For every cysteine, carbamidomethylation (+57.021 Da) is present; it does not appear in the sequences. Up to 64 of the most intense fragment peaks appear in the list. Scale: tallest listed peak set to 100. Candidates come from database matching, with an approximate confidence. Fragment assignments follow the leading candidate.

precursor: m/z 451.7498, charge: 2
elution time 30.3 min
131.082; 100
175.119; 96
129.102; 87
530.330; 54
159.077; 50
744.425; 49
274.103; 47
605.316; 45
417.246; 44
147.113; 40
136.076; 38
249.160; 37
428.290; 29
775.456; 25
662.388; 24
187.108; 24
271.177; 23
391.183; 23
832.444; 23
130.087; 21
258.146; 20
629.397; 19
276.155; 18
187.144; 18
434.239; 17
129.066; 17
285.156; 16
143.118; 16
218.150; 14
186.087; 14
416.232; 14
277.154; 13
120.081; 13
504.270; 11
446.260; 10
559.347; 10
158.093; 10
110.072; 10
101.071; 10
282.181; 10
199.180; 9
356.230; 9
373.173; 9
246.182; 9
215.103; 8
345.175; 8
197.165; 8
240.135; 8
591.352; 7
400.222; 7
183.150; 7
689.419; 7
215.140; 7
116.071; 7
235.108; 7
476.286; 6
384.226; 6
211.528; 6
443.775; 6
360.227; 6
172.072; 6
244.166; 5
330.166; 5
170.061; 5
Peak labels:
m/z 129.10: y(1)-H2O+
m/z 130.09: y(1)-NH3+
m/z 131.08: a(2)+
m/z 147.11: y(1)+
m/z 159.08: b(2)+
m/z 246.18: y(2)+
m/z 274.10: b(3)+
m/z 285.16: internal IGN
m/z 345.18: a(4)+
m/z 360.23: y(3)+
m/z 373.17: b(4)+
m/z 384.23: internal VIGN
m/z 400.22: y(4)-NH3+
m/z 417.25: y(4)+
m/z 530.33: y(5)+
m/z 629.40: y(6)+
m/z 744.43: y(7)+
Peptide matches: {"SADVIGNVK": "very high"}
Modified residues: none
Share of listed intensity explained: 43%
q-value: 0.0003
Protein match: Acyltransferase (CD630_27480, Q183I2)
Location: 21-29
Measured neutral mass: 901.485 Da
Order not fixed by the main ion series: S1-A2
Likely also present: AGGLTIDEK/2 at m/z 452.24, with b(2)+ 129.07, b(3)+ 186.09, y(2)+ 276.16, y(3)+ 391.18, y(4)+ 504.27, y(5)+ 605.32, y(8)+ 832.44

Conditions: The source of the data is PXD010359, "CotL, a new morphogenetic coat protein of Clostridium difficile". The sample was obtained from Clostridioides difficile 630. Sample conditions: strain: 630; material: spores; extract: total spore proteins, urea 8 M. Proteolysis: trypsin. Fragmentation was carried out by HCD, with Q Exactive HF as the instrument.